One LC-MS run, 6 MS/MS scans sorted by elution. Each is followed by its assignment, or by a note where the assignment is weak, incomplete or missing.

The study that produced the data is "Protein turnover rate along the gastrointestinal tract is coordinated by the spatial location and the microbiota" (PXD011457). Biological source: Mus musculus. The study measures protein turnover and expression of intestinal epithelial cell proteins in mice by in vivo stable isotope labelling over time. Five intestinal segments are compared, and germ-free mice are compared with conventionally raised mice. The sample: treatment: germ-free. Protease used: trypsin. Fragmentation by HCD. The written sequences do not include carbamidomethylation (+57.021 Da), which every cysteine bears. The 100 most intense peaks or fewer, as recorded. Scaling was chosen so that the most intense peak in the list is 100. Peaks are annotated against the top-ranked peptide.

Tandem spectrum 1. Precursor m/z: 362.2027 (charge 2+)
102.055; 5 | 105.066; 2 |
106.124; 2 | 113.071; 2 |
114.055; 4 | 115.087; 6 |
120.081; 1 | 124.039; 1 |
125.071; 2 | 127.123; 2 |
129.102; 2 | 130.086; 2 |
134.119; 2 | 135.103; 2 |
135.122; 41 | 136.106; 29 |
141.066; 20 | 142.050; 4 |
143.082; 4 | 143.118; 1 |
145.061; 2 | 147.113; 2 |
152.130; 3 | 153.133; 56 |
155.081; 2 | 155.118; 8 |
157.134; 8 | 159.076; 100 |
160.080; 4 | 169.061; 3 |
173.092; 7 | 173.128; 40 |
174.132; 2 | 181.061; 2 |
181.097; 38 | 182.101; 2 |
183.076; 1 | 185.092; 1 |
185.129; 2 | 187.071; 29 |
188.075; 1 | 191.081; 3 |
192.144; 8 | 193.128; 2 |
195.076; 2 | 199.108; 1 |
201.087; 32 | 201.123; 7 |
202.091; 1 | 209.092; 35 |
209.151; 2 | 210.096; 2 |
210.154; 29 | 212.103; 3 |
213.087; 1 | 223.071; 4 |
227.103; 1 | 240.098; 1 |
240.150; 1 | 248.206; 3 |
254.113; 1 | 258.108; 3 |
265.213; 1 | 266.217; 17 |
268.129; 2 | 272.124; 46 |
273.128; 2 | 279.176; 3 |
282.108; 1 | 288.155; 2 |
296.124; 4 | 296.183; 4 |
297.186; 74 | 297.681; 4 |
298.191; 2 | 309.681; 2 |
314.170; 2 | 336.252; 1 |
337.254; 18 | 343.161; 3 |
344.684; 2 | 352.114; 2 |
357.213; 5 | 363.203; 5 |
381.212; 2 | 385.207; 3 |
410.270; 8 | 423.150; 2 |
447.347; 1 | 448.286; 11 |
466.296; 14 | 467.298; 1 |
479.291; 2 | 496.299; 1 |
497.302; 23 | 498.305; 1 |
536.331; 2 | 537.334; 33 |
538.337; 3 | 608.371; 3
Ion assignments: imm E = 102.06, y1-H2O = 135.12, y1-NH3 = 136.11, y1 = 153.13, a2 = 159.08, a2 isotope = 160.08, b2-H2O = 169.06, b2 = 187.07, b2 isotope = 188.08, b3-H2O = 240.10, y2-H2O = 248.21, int. AAE-H2O = 254.11, b3 = 258.11, y2 = 266.22, int. AAE = 272.12, int. AAE isotope = 273.13, int. EAI = 314.17, y3 = 337.25, int. AAEA = 343.16, int. AEAI = 385.21, y4-H2O = 448.29, y4 = 466.30, y4 isotope = 467.30, y5 = 537.33, y5 isotope = 538.34, y6 = 608.37
Suggested sequence: DAAEAIK[+6.0201] (high, 99%)
Mods: a heavy SILAC label on K7 | Measured neutral mass: 722.391 Da

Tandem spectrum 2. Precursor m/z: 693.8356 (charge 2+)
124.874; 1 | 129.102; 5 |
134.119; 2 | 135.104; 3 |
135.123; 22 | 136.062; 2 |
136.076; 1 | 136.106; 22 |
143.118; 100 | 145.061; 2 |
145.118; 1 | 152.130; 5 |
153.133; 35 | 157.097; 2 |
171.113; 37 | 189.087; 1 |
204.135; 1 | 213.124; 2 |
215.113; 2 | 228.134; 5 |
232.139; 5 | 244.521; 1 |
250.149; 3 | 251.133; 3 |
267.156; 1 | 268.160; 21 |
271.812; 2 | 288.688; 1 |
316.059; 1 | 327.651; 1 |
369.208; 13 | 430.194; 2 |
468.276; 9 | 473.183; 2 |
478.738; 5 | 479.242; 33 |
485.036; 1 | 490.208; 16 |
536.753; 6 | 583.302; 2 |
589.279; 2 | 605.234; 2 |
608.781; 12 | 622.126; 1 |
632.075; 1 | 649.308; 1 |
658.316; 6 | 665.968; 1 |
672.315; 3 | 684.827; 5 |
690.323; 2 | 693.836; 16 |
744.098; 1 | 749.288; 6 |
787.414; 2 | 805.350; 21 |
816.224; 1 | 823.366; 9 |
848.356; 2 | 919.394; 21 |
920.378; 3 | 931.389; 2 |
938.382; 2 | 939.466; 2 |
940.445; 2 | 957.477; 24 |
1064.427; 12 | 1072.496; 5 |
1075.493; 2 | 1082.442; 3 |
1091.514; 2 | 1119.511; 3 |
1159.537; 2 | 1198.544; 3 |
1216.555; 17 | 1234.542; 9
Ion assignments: y1-H2O = 135.12, y1-NH3 = 136.11, y1 = 153.13, y2-H2O = 250.15, y2-NH3 = 251.13, y2 = 268.16, y3 = 369.21, y4 = 468.28, y5 = 583.30, precursor-H2O++ = 684.83, precursor++ = 693.84, b8 = 919.39, a10 = 1091.51, b10 = 1119.51, b11 = 1234.54
Suggested sequence: CTFK[+6.0201]SSSDVTDK[+6.0201] (low, 45%); else another sequence or form (low, 55%)
Measured neutral mass: 1385.657 Da

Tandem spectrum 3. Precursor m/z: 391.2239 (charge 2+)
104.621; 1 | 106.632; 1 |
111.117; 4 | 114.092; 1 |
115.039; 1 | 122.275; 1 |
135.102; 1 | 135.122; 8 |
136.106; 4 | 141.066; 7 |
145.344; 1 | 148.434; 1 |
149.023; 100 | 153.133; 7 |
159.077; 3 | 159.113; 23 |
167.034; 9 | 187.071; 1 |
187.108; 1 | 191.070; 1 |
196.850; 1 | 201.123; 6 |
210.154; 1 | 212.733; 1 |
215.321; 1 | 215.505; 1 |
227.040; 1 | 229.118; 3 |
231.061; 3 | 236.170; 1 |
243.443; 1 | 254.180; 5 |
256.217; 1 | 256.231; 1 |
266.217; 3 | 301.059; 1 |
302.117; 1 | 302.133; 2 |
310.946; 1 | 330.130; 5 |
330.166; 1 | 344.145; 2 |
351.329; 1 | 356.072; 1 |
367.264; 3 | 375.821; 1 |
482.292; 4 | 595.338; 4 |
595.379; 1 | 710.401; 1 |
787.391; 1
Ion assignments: y1-H2O = 135.12, y1-NH3 = 136.11, y1 = 153.13, a2 = 159.08, b2 = 187.07, y2-H2O = 236.17, y2 = 254.18, y3 = 367.26, y4 = 482.29, y5 = 595.38, y6 = 710.40
Suggested sequence: ADIDLTK[+6.0201] (fairly high, 85%); else ADLDITK[+6.0201] (very low, 5%)
Leucine and isoleucine cannot be told apart here.
Mods: a heavy SILAC label on K7 | Measured neutral mass: 780.433 Da

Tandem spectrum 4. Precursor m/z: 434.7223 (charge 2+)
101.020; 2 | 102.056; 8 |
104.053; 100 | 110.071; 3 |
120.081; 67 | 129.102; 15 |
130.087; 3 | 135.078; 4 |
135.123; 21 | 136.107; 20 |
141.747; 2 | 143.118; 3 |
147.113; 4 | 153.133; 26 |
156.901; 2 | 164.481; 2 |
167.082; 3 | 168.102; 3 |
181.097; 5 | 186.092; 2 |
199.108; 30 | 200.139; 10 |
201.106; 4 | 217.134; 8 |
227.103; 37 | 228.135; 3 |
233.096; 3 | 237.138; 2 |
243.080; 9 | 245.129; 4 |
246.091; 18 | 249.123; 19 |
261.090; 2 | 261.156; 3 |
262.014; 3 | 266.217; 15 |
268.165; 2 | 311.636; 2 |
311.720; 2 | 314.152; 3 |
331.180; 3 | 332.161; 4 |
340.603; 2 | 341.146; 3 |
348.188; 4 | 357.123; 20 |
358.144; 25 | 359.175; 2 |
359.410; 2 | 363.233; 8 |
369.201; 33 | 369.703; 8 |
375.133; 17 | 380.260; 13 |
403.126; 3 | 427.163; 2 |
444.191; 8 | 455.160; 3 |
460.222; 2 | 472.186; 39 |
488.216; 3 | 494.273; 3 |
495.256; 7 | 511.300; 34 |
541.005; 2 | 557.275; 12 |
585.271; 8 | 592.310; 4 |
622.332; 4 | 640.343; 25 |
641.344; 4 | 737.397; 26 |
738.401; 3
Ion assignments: imm E = 102.06, imm M = 104.05, y1-H2O = 135.12, y1-NH3 = 136.11, y1 = 153.13, int. PE-CO = 199.11, int. NI-CO = 200.14, a2 = 201.11, int. PE = 227.10, int. NI = 228.14, int. EM-CO = 233.10, int. EM-H2O = 243.08, int. MN = 246.09, int. EM = 261.09, y2 = 266.22, int. EMN-H2O = 357.12, b3 = 358.14, int. MNI = 359.18, y3-NH3 = 363.23, y6++ = 369.20, y6++ isotope = 369.70, int. EMN = 375.13, y3 = 380.26, int. PEMN = 472.19, int. EMNI = 488.22, y4-NH3 = 494.27, y4 = 511.30, int. PEMNI = 585.27, y5-H2O = 622.33, y5 = 640.34, y5 isotope = 641.34, y6 = 737.40, y6 isotope = 738.40
Suggested sequence: MPEMNIK[+6.0201] (high, 99%)
Mods: a heavy SILAC label on K7 | Measured neutral mass: 867.430 Da

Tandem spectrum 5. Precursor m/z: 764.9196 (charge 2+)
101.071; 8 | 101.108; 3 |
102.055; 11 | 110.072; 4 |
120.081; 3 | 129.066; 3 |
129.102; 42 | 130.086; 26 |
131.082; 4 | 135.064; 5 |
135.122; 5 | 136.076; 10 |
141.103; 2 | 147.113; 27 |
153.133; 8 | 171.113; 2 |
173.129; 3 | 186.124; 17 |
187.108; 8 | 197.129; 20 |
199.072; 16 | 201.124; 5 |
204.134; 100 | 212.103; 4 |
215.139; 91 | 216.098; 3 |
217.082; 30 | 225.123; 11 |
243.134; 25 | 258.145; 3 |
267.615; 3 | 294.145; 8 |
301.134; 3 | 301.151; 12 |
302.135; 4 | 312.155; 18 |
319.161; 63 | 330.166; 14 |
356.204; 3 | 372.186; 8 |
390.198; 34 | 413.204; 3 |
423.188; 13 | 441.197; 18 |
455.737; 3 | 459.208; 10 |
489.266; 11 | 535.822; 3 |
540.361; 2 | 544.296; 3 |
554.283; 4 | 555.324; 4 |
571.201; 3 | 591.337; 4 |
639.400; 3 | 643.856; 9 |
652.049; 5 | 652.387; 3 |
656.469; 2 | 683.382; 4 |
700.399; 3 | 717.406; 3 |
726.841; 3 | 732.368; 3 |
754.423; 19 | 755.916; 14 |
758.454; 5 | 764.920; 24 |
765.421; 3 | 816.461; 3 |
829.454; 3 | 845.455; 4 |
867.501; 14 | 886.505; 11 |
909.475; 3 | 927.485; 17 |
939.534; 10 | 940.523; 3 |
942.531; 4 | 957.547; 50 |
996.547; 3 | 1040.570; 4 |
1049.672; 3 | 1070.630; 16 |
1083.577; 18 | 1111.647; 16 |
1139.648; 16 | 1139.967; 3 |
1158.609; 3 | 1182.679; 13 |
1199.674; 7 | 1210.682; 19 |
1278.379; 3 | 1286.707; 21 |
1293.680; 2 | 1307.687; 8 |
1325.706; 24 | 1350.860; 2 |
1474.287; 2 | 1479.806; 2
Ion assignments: imm Q = 101.07, imm K = 101.11, a1 = 102.06, y1-H2O = 129.10, y1-NH3 = 130.09, y1 = 147.11, int. VA = 171.11, int. LS-CO = 173.13, y2-H2O = 186.12, y2-NH3 = 187.11, int. SE-H2O = 199.07, int. LS = 201.12, y2 = 204.13, a2 = 215.14, int. SE = 217.08, b2-H2O = 225.12, b2 = 243.13, y3-H2O = 301.15, y3-NH3 = 302.14, b3-H2O = 312.16, y3 = 319.16, b3 = 330.17, int. AQR = 356.20, y4-H2O = 372.19, y4 = 390.20, b4-H2O = 441.20, b8-NH3++ = 455.74, b4 = 459.21, y5 = 489.27, y10++ = 535.82, b5-H2O = 554.28, y11-H2O++ = 591.34, y12++ = 643.86, y13++ = 700.40, precursor-H2O++ = 755.92, y7 = 758.45, precursor++ = 764.92, precursor++ isotope = 765.42, y8 = 886.51, b8-H2O = 909.48, b8 = 927.49, y9-NH3 = 940.52, y9 = 957.55, b9 = 1040.57, y10 = 1070.63, a10 = 1111.65, b10 = 1139.65, a11 = 1182.68, y11 = 1199.67, b11 = 1210.68, y12 = 1286.71, b12-H2O = 1307.69, b12 = 1325.71
Suggested sequence: ELSEIAQRIVAN[+0.9840]GK (high, 99%)
Mods: deamidation on N12 | Measured neutral mass: 1527.825 Da

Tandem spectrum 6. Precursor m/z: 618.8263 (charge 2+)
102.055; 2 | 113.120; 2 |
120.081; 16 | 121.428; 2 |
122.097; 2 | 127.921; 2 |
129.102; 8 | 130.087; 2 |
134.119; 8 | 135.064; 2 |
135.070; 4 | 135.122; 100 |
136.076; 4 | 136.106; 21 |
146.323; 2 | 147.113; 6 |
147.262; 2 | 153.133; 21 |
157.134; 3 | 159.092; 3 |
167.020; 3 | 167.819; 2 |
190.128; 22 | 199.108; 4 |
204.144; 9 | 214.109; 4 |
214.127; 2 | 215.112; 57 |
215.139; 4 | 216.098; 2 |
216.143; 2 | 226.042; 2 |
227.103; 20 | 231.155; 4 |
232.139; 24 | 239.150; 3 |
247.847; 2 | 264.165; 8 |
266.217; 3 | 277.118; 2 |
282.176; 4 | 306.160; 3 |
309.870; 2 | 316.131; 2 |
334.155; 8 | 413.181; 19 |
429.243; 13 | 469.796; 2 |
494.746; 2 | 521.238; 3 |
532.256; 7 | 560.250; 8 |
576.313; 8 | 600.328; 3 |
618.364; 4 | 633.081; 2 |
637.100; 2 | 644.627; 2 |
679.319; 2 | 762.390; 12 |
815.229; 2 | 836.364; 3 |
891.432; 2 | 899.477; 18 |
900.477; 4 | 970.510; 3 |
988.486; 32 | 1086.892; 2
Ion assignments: imm E = 102.06, imm F = 120.08, y1-H2O = 135.12, y1-NH3 = 136.11, y1 = 153.13, imm W = 159.09, b2-H2O = 231.16, b2-NH3 = 232.14, y2-H2O = 264.17, y2 = 282.18, int. PEW = 413.18, y3 = 429.24, y7++ = 494.75, int. PEWF = 560.25, y4 = 576.31, y5 = 762.39, int. PEWFFE = 836.36, y6 = 891.43, y7 = 988.49
Suggested sequence: NK[+6.0201]PEWFFEK[+6.0201] (high, 99%)
Mods: a heavy SILAC label on K2 and a heavy SILAC label on K9 | Measured neutral mass: 1235.638 Da